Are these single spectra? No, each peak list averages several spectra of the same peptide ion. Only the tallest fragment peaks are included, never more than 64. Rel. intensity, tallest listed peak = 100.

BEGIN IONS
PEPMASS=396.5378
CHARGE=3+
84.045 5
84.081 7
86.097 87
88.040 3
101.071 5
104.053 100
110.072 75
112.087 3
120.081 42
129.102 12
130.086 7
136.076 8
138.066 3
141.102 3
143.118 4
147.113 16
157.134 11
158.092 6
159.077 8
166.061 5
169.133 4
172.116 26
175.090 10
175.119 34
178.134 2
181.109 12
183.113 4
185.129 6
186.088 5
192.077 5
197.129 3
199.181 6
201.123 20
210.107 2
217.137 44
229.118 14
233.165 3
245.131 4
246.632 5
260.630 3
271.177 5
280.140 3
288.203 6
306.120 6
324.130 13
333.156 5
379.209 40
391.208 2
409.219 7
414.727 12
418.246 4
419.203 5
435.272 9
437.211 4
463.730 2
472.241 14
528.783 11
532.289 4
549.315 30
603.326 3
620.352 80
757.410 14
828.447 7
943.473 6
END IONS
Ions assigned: 175.119: y1 +R, 288.203: y2 +L, 435.272: y3 +F, 549.315: y4 +N, 620.352: y5 +A, 757.410: y6 +H, 379.209: y6++, 828.447: y7 +A, 414.727: y7++, 943.473: y8 +D, 472.241: y8++, 528.783: y9++ +L, 245.131: b2 +ML, 158.092: y1-NH3, 271.177: y2-NH3, 418.246: y3-NH3, 532.289: y4-NH3, 603.326: y5-NH3, 463.730: y8-NH3++, 217.137: a2, 186.088: int AN, 201.123: int LD-CO, 229.118: int LD, 280.140: int AHA, 324.130: int DAH, 333.156: int ANF, 437.211: int LDAH, 86.097: Imm-L/I, 88.040: Imm-D, 104.053: Imm-M, 110.072: Imm-H, 112.087: Imm-R-NH3, 120.081: Imm-F
Best hit: MLDAHANFLR - 0.99
PTMs: none
Elemental formula: C52H82N16O14S
Bonds covered: 9 of 9
From protein: Peptidoglycan-associated lipoprotein (pal, P0A912)
Position in protein: 87-96

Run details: Taxon: Escherichia coli. Peptides were fragmented with HCD.